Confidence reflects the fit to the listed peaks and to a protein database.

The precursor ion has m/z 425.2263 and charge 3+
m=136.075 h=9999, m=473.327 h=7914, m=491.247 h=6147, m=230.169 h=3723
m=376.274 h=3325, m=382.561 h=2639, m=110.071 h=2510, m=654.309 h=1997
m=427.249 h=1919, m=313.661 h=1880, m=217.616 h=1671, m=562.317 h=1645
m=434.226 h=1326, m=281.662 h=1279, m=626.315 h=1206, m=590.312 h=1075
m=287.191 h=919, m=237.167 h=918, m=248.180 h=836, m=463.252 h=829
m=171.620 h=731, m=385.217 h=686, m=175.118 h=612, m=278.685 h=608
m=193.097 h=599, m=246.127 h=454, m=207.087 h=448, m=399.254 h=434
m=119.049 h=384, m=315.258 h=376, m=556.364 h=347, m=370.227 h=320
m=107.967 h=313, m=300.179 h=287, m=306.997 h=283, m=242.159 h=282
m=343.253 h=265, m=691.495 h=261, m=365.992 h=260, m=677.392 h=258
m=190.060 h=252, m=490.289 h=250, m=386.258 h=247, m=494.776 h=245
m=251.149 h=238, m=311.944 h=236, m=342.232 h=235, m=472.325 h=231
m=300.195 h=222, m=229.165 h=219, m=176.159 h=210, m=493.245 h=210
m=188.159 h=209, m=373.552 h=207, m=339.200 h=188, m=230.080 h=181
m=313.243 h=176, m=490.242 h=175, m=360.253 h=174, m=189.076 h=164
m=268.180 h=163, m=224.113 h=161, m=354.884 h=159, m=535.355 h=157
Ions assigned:
y1	376.274
y2	473.327
y2²⁺	237.167
b1	287.191
b2	434.226
b3	491.247
b4	654.309
y3-CH4SO	556.364
b2-CH4SO	370.227
b3-CH4SO	427.249
b4-CH4SO	590.312
a3	463.252
a4	626.315
immonium Y	136.075
tag ion	230.169
Shortlist:
1) [+229.1629]-GM[+15.9949]GYM[+15.9949]PK[+229.1629] (99%)
Mass error: -3.2 ppm; Matched intensity: 63%; Bond coverage: 6 of 6; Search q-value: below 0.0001; Precursor neutral mass: 1272.657 Da; Order not fixed by the main ion series: none

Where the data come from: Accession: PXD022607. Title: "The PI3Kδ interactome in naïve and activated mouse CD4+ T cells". Sample: Mus musculus. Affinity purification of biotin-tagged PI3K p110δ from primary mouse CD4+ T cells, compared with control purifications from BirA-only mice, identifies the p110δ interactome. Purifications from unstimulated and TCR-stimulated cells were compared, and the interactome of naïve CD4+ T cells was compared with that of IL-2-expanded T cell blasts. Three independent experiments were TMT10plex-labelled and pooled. Experimental condition: material: CD4+ T cell blasts; extract: streptavidin affinity purification; mixed: p110δ-AviTag vs control pull-down, unstimulated vs TCR-stimulated. Cleaved with trypsin. Fragmentation: HCD; instrument: Q Exactive Plus.